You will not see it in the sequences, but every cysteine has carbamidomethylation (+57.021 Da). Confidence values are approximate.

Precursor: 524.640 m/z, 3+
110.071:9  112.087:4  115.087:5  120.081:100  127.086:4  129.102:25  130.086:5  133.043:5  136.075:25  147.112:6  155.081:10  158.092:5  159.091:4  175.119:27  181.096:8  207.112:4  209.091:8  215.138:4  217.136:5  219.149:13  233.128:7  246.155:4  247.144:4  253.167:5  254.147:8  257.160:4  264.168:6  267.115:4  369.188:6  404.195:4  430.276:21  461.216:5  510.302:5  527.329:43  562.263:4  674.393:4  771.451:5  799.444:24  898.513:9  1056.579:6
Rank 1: VFLRPGEVFPGVVR, probability 99%
Modifications: none
Calculated mass: 1570.8984 Da
Share of listed intensity explained: 67%
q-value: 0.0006
Measured neutral mass: 1570.898 Da
Fragment ions:
110.071:9[unknown]  112.087:4[immonium R-NH3]  115.087:5[unknown]  120.081:100[immonium F]  127.086:4[int(PG-CO)]  129.102:25[unknown]  130.086:5[unknown]  133.043:5[unknown]  136.075:25[unknown]  147.112:6[unknown]  155.081:10[int(PG)]  158.092:5[y1-NH3]  159.091:4[unknown]  175.119:27[y1]  181.096:8[unknown]  207.112:4[unknown]  209.091:8[unknown]  215.138:4[unknown]  217.136:5[unknown]  219.149:13[a2]  233.128:7[unknown]  246.155:4[unknown]  247.144:4[b2]  253.167:5[unknown]  254.147:8[int(PGV)]  257.160:4[y2-NH3]  264.168:6[y5++]  267.115:4[unknown]  369.188:6[unknown]  404.195:4[unknown]  430.276:21[y4]  461.216:5[unknown]  510.302:5[y5-NH3]  527.329:43[y5]  562.263:4[unknown]  674.393:4[y6]  771.451:5[a7]  799.444:24[b7]  898.513:9[b8]  1056.579:6[y10]

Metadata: The sample comes from Xenopus laevis. Sample conditions: material: oocyte lysate, cross-linked, size-exclusion void-volume fractions; time: stage II oocyte. Digestion protease: trypsin. Data were collected on Q Exactive.